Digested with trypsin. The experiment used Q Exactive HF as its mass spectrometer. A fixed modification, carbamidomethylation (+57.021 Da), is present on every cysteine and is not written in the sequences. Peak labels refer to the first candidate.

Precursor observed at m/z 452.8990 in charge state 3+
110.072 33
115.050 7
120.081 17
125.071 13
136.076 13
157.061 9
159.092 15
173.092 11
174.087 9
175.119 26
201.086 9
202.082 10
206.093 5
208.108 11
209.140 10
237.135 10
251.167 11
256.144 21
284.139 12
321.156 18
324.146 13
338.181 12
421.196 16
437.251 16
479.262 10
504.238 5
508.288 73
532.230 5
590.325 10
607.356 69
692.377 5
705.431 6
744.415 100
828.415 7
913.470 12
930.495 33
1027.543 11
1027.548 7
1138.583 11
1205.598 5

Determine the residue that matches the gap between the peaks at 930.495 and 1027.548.
Measured gap 97.053 versus residue mass 97.053: a match to proline (P).

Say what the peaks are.
m/z 175.119: y1
m/z 338.181: y2
m/z 437.251: y3
m/z 508.288: y4
m/z 607.356: y5
m/z 744.415: y6
m/z 930.495: y7
m/z 1027.548: y8
m/z 202.082: b2
m/z 321.156: y2-17
m/z 590.325: y5-17
m/z 913.470: y7-17
m/z 1138.583: y9-17
m/z 174.087: a2
m/z 209.140: int HV-28
m/z 237.135: int HV
m/z 256.144: int PW-28
m/z 284.139: int PW
m/z 324.146: int WH
m/z 421.196: int PWH
m/z 110.072: imm H
m/z 136.076: imm Y
m/z 159.092: imm W

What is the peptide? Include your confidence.
1) NSQPWHVAVYR (confident, 99%)